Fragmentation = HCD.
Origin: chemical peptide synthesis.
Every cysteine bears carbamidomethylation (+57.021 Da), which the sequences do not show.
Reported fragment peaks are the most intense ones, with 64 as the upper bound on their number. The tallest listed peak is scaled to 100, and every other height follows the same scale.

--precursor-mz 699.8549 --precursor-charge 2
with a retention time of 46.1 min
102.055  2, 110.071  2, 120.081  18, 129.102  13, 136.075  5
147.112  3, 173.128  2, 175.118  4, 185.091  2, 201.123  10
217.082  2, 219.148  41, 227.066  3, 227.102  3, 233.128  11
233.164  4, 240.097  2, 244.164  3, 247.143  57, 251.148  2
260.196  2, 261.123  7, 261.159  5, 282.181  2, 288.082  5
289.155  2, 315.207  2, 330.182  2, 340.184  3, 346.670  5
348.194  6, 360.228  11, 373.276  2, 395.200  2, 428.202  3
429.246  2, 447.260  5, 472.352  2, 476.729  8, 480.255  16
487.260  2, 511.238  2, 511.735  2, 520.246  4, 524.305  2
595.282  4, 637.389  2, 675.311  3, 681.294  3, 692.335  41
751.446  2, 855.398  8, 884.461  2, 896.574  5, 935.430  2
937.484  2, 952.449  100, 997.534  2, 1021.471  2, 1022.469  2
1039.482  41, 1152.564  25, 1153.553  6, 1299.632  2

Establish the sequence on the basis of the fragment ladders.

Precursor (2+) at m/z 699.8549: neutral mass 1397.695 Da.

y ions in order from the C-terminus, measured from water plus a proton (19.018):
y1 175.118: +156.100 = R
y 480.255: +305.137 = a gap of unknown composition
y 595.282: +115.027 = D
y 692.335: +97.053 = P
y 855.398: +163.063 = Y
y 952.449: +97.051 = P
y 1039.482: +87.033 = S
y 1152.564: +113.082 = L/I
y 1299.632: +147.068 = F
Remaining mass between the last y ion and MH+: 99.07 = V

b series, N-terminal residue first, counted from a proton (1.007):
b2 247.143: +246.136 = a gap that fits F + V (order open)
b3 360.228: +113.085 = L/I
b4 447.260: +87.032 = S

These steps get as far as VFLSPYPD<gap 305.137>R, leaving the gaps open. L = Leu or Ile.

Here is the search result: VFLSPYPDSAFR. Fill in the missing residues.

SAF accounts for the 305.137 gap (calc. 305.138).
Its calculated mass is 1397.698 Da, and the precursor gives 1397.695.

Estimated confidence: 99%
Annotated peaks: imm F 120.081 | imm Y 136.075 | internal LS-CO 173.128 | y1 175.118 | internal SP 185.091 | internal LS 201.123 | a2 219.148 | internal PY-CO 233.128 | internal FL-CO 233.164 | b2 247.143 | internal PY 261.123 | internal FL 261.159 | internal FLS-H2O 330.182 | y6++ 346.670 | internal FLS 348.194 | b3 360.228 | y7++ 428.202 | b4-H2O 429.246 | b4 447.260 | y8++ 476.729 | y4 480.255 | y9-H2O++ 511.238 | y9-NH3++ 511.735 | y9++ 520.246 | y5 595.282 | y6-NH3 675.311 | y6 692.335 | y7 855.398 | y8-NH3 935.430 | y8 952.449 | y9-H2O 1021.471 | y9-H2O M+1 1022.469 | y9 1039.482 | y10 1152.564 | y11 1299.632